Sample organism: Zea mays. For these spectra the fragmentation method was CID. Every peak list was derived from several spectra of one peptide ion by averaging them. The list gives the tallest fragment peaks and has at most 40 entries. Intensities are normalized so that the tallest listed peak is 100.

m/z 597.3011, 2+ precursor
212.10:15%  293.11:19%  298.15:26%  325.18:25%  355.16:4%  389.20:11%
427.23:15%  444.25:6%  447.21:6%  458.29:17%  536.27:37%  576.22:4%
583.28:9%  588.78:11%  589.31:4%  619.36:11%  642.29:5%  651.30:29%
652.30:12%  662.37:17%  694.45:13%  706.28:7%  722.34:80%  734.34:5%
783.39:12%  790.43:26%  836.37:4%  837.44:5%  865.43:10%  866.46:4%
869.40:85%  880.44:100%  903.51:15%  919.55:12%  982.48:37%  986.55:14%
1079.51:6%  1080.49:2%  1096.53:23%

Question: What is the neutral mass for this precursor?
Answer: The expression (m/z − 1.00728) × 2 evaluates to 1192.588 Da.

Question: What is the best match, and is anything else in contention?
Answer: PNLFADFGNAK
Estimated confidence: confident

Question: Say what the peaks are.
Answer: 389.20 is y4, 536.27 is y5, 651.30 is y6, 722.34 is y7, 869.40 is y8, 982.48 is y9, 1096.53 is y10, 212.10 is b2, 325.18 is b3, 1079.51 is y10-NH3, 588.78 is prec-NH3++, 447.21 is int. LFAD